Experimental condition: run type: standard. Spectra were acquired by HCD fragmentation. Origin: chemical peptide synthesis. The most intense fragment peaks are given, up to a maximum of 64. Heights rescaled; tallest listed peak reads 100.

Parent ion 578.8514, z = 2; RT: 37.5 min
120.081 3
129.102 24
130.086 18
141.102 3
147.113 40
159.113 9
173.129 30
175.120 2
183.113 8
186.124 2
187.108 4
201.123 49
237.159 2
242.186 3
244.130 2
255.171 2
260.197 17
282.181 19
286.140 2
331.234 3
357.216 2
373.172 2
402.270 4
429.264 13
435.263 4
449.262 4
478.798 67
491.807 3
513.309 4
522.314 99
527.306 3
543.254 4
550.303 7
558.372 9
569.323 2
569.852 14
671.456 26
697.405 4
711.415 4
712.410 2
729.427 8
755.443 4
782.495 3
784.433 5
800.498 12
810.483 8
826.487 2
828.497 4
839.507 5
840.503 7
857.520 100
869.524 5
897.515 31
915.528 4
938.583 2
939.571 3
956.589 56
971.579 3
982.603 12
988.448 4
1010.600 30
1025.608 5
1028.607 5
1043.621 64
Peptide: ISVGELRAALK
Probability: 90%
Modified residues: none
Elemental formula: C51H93N15O15
Theoretical neutral mass: 1155.6976 Da
Mass error: -8.0 ppm
Backbone bonds with an ion: 10 of 10
Fragment annotation:
y1-H2O	129.102
y1-NH3	130.086
y1	147.113
internal-SV-CO	159.113
a2	173.129
b2-H2O	183.113
internal-SV	187.108
b2	201.123
y2-H2O	242.186
internal-SVG	244.130
y2	260.197
b3-H2O	282.181
internal-VGE	286.140
y3	331.234
b4	357.216
internal-SVGE	373.172
y4	402.270
y8^2	429.264
b9^2	449.262
y9^2	478.798
y10-H2O^2	513.309
y10^2	522.314
y5	558.372
parent-H2O^2	569.852
y6	671.456
b7	755.443
y7-H2O	782.495
y7	800.498
y8-H2O	839.507
y8	857.520
a9	869.524
b9	897.515
y9-H2O	938.583
y9-NH3	939.571
y9	956.589
a10	982.603
b10	1010.600
y10-H2O	1025.608
y10	1043.621